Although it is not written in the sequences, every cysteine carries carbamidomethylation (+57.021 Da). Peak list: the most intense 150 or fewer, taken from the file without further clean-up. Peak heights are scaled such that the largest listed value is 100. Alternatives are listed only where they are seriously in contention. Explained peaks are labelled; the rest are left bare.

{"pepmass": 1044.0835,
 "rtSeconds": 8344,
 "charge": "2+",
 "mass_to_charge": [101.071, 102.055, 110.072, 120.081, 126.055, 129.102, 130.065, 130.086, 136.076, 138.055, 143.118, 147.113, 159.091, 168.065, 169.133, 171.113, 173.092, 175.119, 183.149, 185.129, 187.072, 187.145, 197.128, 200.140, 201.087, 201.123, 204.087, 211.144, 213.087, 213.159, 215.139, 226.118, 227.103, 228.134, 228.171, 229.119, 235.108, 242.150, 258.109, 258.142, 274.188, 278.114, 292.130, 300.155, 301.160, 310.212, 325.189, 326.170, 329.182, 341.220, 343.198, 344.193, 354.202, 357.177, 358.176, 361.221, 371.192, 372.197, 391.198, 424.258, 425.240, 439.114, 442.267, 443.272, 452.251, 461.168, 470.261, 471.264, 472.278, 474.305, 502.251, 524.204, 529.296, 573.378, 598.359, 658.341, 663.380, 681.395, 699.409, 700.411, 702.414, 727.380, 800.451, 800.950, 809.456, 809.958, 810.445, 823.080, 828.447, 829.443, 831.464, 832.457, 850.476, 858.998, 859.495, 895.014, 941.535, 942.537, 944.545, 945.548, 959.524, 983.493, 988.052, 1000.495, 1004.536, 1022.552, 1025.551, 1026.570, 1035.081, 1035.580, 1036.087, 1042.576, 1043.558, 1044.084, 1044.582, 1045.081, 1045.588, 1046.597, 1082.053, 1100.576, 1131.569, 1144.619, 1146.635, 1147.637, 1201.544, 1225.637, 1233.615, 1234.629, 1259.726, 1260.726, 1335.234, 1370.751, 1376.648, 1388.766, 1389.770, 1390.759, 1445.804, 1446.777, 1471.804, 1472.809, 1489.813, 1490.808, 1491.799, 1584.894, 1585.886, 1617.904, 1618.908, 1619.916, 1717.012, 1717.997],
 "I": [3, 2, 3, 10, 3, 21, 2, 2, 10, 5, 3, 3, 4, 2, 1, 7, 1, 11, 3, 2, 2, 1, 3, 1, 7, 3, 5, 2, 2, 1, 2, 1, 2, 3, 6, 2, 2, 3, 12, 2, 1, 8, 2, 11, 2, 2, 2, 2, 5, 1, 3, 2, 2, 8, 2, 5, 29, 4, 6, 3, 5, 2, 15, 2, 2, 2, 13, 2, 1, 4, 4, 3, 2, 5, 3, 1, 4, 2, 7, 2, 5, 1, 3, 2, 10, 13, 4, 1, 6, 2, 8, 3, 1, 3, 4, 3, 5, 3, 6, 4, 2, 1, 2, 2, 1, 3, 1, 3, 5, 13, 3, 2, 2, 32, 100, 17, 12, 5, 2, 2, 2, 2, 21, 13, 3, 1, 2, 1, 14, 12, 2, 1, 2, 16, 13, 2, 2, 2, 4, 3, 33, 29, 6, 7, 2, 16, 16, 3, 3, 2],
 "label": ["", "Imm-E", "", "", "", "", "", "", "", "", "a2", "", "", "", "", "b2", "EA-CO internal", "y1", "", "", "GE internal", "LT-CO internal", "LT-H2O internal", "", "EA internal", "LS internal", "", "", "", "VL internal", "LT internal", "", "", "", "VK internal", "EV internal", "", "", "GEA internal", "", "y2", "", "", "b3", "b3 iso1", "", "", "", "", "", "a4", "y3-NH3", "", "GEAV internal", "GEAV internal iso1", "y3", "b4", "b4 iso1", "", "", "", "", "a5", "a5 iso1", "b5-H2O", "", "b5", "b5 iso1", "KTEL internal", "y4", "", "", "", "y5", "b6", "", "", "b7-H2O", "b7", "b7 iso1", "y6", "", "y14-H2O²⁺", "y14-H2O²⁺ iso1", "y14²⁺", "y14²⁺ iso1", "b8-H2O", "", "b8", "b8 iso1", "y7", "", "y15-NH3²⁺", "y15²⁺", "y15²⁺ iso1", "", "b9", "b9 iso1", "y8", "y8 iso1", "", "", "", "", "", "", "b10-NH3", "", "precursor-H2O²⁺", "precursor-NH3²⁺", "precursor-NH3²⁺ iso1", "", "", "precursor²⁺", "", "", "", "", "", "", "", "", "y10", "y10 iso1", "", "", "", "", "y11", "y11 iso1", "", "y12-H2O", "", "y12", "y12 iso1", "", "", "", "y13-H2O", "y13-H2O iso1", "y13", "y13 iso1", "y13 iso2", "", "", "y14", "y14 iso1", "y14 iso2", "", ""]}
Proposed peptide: LGEAVKTELTTLEEVLSVR
P(correct): 99%
Modified residues: none
Elemental formula: C91H159N23O32
Precursor error: +0.1 ppm
Protein match: Protein tweety homolog 1 (Ttyh1, Q9D3A9)
Taxon: Mus musculus

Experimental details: The sample was taken from Mus musculus. Sample conditions: genotype: wild type; material: forebrain; extract: integral membrane fraction (carbonate-extracted); time: adult. Peptides were generated by digestion with trypsin.